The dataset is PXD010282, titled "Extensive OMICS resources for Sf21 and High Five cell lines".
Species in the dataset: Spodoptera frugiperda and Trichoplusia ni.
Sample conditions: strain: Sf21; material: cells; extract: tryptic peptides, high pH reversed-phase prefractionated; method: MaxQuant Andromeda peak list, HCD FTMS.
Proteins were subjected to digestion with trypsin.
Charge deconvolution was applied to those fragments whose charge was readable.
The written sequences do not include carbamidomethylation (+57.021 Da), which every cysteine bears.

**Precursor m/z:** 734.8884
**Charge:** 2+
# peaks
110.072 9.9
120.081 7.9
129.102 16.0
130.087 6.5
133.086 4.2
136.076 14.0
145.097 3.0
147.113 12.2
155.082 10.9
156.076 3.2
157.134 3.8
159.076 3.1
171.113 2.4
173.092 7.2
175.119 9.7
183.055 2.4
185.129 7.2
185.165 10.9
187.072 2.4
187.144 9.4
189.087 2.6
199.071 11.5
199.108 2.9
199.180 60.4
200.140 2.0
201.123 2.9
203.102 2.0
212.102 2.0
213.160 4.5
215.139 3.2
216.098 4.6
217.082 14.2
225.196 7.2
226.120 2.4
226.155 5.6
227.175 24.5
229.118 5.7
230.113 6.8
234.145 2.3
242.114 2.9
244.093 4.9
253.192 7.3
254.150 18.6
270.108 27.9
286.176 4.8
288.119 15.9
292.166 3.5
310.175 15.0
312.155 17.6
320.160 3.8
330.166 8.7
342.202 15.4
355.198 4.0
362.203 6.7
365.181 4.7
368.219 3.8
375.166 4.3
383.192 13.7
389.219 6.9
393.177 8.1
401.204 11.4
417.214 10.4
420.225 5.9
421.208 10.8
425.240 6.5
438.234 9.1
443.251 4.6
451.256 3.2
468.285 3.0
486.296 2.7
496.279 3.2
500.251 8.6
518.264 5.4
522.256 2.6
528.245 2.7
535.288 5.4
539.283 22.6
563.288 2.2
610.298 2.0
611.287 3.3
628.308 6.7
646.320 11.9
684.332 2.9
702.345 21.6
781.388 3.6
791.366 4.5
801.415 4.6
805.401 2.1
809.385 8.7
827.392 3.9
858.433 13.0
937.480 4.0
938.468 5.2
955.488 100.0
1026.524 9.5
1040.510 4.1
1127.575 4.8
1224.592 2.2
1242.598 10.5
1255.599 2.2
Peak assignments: 147.113 [y1 +K] | 310.175 [y2 +Y] | 438.234 [y3 +Q] | 539.283 [y4 +T] | 702.345 [y5 +Y] | 801.415 [y6 +V] | 858.433 [y7 +G] | 955.488 [y8 +P] | 1026.524 [y9 +A] | 1127.575 [y10 +T] | 1242.598 [y11 +D] | 227.175 [b2 +LL] | 342.202 [b3 +D] | 443.251 [b4 +T] | 129.102 [y1-H2O] | 130.087 [y1-NH3] | 292.166 [y2-H2O] | 420.225 [y3-H2O] | 421.208 [y3-NH3] | 522.256 [y4-NH3] | 684.332 [y5-H2O] | 937.480 [y8-H2O] | 938.468 [y8-NH3] | 1224.592 [y11-H2O] | 425.240 [b4-H2O] | 496.279 [b5-H2O] | 199.180 [a2] | 145.097 [TA-CO internal] | 155.082 [PG internal] | 173.092 [TA internal] | 189.087 [DT-CO internal] | 199.071 [DT-H2O internal] | 201.123 [LD-CO internal] | 212.102 [TQ-H2O internal] | 217.082 [DT internal] | 226.120 [APG internal] | 229.118 [LD internal] | 230.113 [TQ internal] | 254.150 [PGV internal] | 270.108 [DTA-H2O internal] | 288.119 [DTA internal] | 312.155 [LDT-H2O internal] | 320.160 [GVY internal] | 330.166 [LDT internal] | 375.166 [YTQ-H2O internal] | 393.177 [YTQ internal] | 401.204 [LDTA internal] | 417.214 [PGVY internal] | 518.264 [PGVYT internal] | 646.320 [PGVYTQ internal] | 136.076 [imm. Y]
Putative peptide: LLDTAPGVYTQYK (99%)
Formula: C68H105N15O21 | Precursor mass error: +0.9 ppm | Intensity explained: 72% | Bonds covered: 11 of 12 | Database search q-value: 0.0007 | Order not fixed by the main ion series: none